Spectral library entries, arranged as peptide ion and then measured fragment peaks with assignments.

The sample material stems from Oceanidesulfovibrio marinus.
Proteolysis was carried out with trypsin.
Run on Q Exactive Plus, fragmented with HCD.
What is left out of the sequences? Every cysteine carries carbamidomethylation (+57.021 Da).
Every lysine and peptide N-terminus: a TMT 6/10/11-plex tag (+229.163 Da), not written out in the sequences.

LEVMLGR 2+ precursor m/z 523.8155
[100.051:11]
[101.071:6]
[104.053:26] <imm. M>
[112.087:22] <imm. R-NH3>
[115.087:7]
[116.071:14]
[157.108:6] <y1-H2O>
[158.092:54] <y1-NH3>
[169.061:8]
[172.108:15]
[173.149:6]
[175.119:100] <y1>
[176.160:11]
[186.087:18]
[188.159:7]
[198.087:8]
[215.114:52] <y2-NH3>
[220.619:9]
[221.068:10]
[221.080:6]
[226.081:7]
[230.170:96] <cleaved tag>
[232.140:12] <y2>
[243.108:7]
[279.145:8]
[297.155:7]
[315.259:25] <a1>
[328.197:22] <y3-NH3>
[331.217:6]
[343.253:36] <b1>
[345.223:10] <y3>
[359.212:53]
[360.215:60]
[376.274:6]
[444.301:9] <a2>
[459.312:7]
[472.296:51] <b2>
[476.264:10] <y4>
[488.769:5]
[495.283:41]
[514.810:14] <parent-H2O^2+>
[543.370:8] <a3>
[571.365:76] <b3>
[575.333:43] <y5>
[607.365:7]
[635.360:57]
[674.410:5] <a4>
[686.367:6] <y6-H2O>
[701.404:5]
[702.405:90] <b4>
[704.376:39] <y6>
[734.427:29]
[787.494:6] <a5>
[791.448:14]
[808.477:7]
[815.489:29] <b5>
[817.457:21]
[871.472:8]
[872.514:23] <b6>
[874.480:8]
[888.497:76]
[889.498:80]
[891.507:53]
[919.506:7]
Confidence: 0.99

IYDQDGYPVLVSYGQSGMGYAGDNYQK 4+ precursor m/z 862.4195
[120.081:6]
[136.076:100] <imm. Y>
[169.133:31] <internal PV-CO>
[175.119:5]
[193.097:7] <internal GY-CO>
[197.128:38] <internal PV>
[213.087:12]
[221.092:5] <internal GY>
[230.170:16] <cleaved tag>
[233.128:11] <internal YP-CO>
[248.180:7]
[257.113:13]
[261.123:8] <internal YP>
[310.212:28] <internal PVL>
[332.196:6]
[340.132:8]
[343.254:6] <b1>
[376.275:58] <y1>
[390.209:7]
[409.280:6] <internal PVLV>
[413.265:6]
[420.176:13]
[423.750:7]
[461.228:7]
[475.201:5]
[487.307:7] <y2-NH3>
[503.195:8]
[504.334:40] <y2>
[530.350:10]
[542.760:12]
[552.328:8]
[589.251:8]
[591.287:12]
[621.345:11] <b3>
[624.266:6]
[634.296:9]
[640.822:6]
[647.882:18]
[667.397:17] <y3>
[744.435:6]
[749.404:5] <b4>
[781.441:15] <y4>
[817.942:7]
[823.524:22]
[853.458:10]
[853.955:11]
[864.430:8] <b5>
[896.469:6] <y5>
[901.387:7]
[921.452:36] <b6>
[927.987:10]
[929.514:7]
[953.489:30] <y6>
[979.528:8]
[992.508:10]
[1024.526:20] <y7>
[1030.562:5]
[1056.521:14] <a7>
[1084.515:76] <b7>
[1158.625:6]
[1244.609:13] <y9>
[1267.582:6]
[1280.635:13] <b9>
[1294.604:6]
Confidence: 0.99

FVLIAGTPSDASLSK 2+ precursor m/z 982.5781
[109.172:13]
[109.177:7]
[109.228:10]
[109.233:6]
[110.071:14]
[120.081:8] <imm. F>
[136.075:14]
[138.055:8]
[144.066:7]
[153.066:5]
[173.149:5]
[175.119:9]
[183.149:8]
[186.076:11]
[204.086:15]
[211.144:9]
[217.082:10]
[218.066:6]
[226.118:6]
[230.170:70] <cleaved tag>
[248.180:13]
[343.253:9]
[349.243:12] <a1>
[376.275:60] <y1>
[377.238:52] <b1>
[448.312:13] <a2>
[462.151:8]
[463.307:27] <y2>
[476.306:67] <b2>
[503.736:8]
[539.765:5]
[540.265:7]
[546.379:14]
[561.396:6] <a3>
[576.391:9] <y3>
[589.390:100] <b3>
[663.424:10] <y4>
[674.481:7] <a4>
[702.475:83] <b4>
[734.460:42] <y5>
[758.983:5]
[773.511:57] <b5>
[830.533:20] <b6>
[887.558:7]
[903.594:7]
[918.466:22]
[918.552:7]
[931.581:46] <b7>
[960.570:9]
[973.575:33] <parent-H2O^2+>
[1033.572:71] <y8>
[1077.514:7]
[1134.620:13] <y9>
[1191.641:46] <y10>
[1230.694:14] <b10>
[1262.677:54] <y11>
[1266.714:5]
[1284.705:6]
[1375.762:24] <y12>
[1488.848:20] <y13>
[1587.918:9] <y14>
[1806.035:5]
[1807.031:7]
[1809.029:10]
Confidence: 0.99